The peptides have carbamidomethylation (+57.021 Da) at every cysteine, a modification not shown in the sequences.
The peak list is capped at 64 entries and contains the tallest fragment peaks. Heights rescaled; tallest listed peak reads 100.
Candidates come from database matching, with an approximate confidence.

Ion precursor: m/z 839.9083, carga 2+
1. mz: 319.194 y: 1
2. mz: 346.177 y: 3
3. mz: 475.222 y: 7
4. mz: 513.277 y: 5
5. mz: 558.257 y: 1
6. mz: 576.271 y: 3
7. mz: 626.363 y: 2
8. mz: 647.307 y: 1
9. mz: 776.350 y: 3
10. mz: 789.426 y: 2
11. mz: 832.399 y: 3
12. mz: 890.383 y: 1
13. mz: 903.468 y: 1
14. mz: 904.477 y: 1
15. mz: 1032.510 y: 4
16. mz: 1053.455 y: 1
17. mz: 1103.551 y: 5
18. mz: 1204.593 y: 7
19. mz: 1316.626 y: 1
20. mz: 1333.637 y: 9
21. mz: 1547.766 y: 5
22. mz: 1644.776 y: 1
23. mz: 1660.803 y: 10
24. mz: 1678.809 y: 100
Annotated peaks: 319.194 y3 | 513.277 y5 | 626.363 y6 | 789.426 y7 | 903.468 y8 | 1032.510 y9 | 1103.551 y10 | 1204.593 y11 | 1333.637 y12 | 1547.766 y13 | 346.177 b2 | 475.222 b3 | 576.271 b4 | 647.307 b5 | 776.350 b6 | 890.383 b7 | 1053.455 b8 | 558.257 b4-18 | 1678.809 parent | 904.477 y8 isotope
Match: MK(+86.04)ETAENYLGHTAK
Confidence: probable, 90%
Alternatives: none found
PTMs: hydroxyisobutyrylation on K2; Formula: C72H115N19O25S; Monoisotopic mass: 1677.8032 Da; Intensity explained: 91%; Bonds covered: 10 of 13; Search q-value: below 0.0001; Organism: Mus musculus; Residues the ladder does not order: G10-H11, T12-K14

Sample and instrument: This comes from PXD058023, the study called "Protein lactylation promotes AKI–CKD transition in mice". Organism(s): Mus musculus. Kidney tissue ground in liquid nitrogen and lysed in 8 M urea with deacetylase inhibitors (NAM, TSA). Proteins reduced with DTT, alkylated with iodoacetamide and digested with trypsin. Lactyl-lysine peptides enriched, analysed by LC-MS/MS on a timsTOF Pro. Sample conditions: material: kidney. Protein cleavage by trypsin. Measured on timsTOF Pro. The software merged each recognised isotope cluster into one peak at charge 1.